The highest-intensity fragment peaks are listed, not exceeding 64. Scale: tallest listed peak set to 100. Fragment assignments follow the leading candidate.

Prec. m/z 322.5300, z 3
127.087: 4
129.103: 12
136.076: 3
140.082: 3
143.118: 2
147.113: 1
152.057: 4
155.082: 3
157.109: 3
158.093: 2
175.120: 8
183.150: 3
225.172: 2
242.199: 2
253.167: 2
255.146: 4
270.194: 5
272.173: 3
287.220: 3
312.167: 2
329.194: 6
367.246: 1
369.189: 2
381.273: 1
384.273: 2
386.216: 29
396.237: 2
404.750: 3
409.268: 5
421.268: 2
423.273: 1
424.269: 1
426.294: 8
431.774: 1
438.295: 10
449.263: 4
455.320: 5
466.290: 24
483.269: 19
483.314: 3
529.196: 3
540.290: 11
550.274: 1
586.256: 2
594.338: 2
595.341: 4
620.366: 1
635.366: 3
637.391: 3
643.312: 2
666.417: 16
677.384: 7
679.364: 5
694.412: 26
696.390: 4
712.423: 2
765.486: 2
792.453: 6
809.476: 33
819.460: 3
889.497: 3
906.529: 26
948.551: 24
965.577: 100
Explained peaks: 175.120: y1 +R | 272.173: y2 +P | 329.194: y3 +G | 386.216: y4 +G | 483.269: y5 +P | 540.290: y6 +G | 696.390: y7 +R | 809.476: y8 +L | 270.194: b2 +RL | 426.294: b3 +R | 483.314: b4 +G | 637.391: b6 +PG | 694.412: b7 +G | 396.237: b8 2+ +P | 157.109: y1-H2O | 158.093: y1-NH3 | 255.146: y2-NH3 | 312.167: y3-NH3 | 369.189: y4-NH3 | 679.364: y7-NH3 | 792.453: y8-NH3 | 253.167: b2-NH3 | 127.087: b2-NH3 2+ | 409.268: b3-NH3 | 466.290: b4-NH3 | 620.366: b6-NH3 | 677.384: b7-NH3 | 242.199: a2 | 455.320: a4 | 666.417: a7 | 965.577: p | 155.082: int(GP) | 424.269: int(LRGP)
Hits:
- RLRGPGGPR - 99%
Calculated monoisotopic mass: 964.5679 Da | Mass error: +0.3 ppm | Backbone bonds with an ion: 8 of 8 | Organism: Homo sapiens | Precursor neutral mass: 964.568 Da

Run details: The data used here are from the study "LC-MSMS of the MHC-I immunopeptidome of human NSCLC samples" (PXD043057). The material is from Homo sapiens. Experimental condition: material: lung tumor tissue; clinical group: non-small cell lung carcinoma; extract: MHC class I immunoprecipitation (W6/32), eluted peptides. The peptides were measured without protease digestion. Recorded on orbitrap.